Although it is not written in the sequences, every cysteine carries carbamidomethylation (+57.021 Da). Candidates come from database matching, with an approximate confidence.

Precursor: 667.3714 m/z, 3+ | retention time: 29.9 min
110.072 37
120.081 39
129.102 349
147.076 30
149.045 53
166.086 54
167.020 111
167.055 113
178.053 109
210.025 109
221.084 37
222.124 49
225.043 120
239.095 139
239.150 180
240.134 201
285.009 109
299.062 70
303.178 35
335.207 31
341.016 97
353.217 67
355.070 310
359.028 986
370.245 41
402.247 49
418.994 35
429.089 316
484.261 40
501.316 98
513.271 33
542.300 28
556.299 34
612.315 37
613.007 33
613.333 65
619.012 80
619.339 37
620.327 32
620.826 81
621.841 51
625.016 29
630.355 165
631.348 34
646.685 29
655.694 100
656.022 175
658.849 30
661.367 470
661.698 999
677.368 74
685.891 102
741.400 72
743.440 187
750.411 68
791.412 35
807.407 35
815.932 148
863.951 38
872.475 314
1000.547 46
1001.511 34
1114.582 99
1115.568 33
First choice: QKLMEKKNQELEVVRQ - 99%
Mods: none | Elemental formula: C85H150N26O27S | Calculated monoisotopic mass: 1999.0884 Da | Mass error: +2.0 ppm | Explained intensity: 49% | Cleavages seen: 11 of 15 | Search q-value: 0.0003 | Protein: Dynactin subunit 1 (DCTN1, Q14203) | Protein's organism: Homo sapiens | Cleavage: one end was not made by the enzyme | Order taken from the database: Q1-L3, M4-E5, N8-Q9
Interpreted peaks:
m/z 661.698: prec-17^3
m/z 661.367: prec-18^3
m/z 872.475: y7
m/z 240.134: b2-17
m/z 743.440: y6
m/z 239.150: b2-18
m/z 630.355: y5
m/z 815.932: y13^2
m/z 685.891: y11^2
m/z 1114.582: y9
m/z 501.316: y4
m/z 620.826: b10-17^2
m/z 677.368: b11-17^2
m/z 741.400: b6-17
m/z 353.217: b3-17
m/z 613.333: y5-17
m/z 621.841: y10^2
m/z 402.247: y3
m/z 1000.547: prec^2
m/z 370.245: b3
m/z 484.261: b4-17
m/z 120.081: b2-18^2
m/z 863.951: y14-17^2
m/z 612.315: b5-18
m/z 303.178: y2
m/z 791.412: b13-17^2
m/z 556.299: b9-17^2
m/z 620.327: b10-18^2
m/z 147.076: y1

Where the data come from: Sample origin: Homo sapiens. The sample: material: prefrontal cortex, sarkosyl-insoluble filament extract; clinical group: FTLD-TDP type C; extract: sarkosyl-insoluble, chymotrypsin digest; fraction: 2. The protein sample was treated with chymotrypsin for digestion. The instrument in this experiment was Q Exactive Plus; ions were fragmented by HCD.